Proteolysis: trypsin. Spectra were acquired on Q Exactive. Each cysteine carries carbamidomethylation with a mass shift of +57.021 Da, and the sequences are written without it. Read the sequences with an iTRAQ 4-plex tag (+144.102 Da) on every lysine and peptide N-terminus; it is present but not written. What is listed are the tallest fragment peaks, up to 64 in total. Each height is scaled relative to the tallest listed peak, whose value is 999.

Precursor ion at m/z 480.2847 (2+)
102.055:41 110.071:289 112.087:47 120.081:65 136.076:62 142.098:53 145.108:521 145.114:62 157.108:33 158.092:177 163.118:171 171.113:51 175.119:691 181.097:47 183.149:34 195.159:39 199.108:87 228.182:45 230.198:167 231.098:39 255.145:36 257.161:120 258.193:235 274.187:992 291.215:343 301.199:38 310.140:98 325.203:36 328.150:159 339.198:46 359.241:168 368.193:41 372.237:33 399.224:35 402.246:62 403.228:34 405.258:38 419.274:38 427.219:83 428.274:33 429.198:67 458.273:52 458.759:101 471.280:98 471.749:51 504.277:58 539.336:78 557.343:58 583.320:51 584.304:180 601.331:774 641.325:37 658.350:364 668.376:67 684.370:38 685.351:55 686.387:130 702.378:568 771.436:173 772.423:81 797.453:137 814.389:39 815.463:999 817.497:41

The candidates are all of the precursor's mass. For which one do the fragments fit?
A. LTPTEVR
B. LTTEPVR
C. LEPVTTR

A, namely LTPTEVR.

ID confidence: confident
What each peak is: 102.055 = Imm-E | 112.087 = Imm-R-NH3 | 145.108 = tag ion | 157.108 = y1-H2O | 158.092 = y1-NH3 | 171.113 = internal TP-CO | 175.119 = y1 | 181.097 = internal TP-H2O | 199.108 = internal TP | 230.198 = a1 | 231.098 = internal TE | 257.161 = y2-NH3 | 258.193 = b1 | 274.187 = y2 | 310.140 = internal PTE-H2O | 328.150 = internal PTE | 359.241 = b2 | 403.228 = y3 | 427.219 = internal PTEV | 429.198 = internal TPTE | 471.280 = precursor-H2O^2 | 504.277 = y4 | 539.336 = b4-H2O | 557.343 = b4 | 583.320 = y5-H2O | 584.304 = y5-NH3 | 601.331 = y5 | 668.376 = b5-H2O | 684.370 = y6-H2O | 685.351 = y6-NH3 | 686.387 = b5 | 702.378 = y6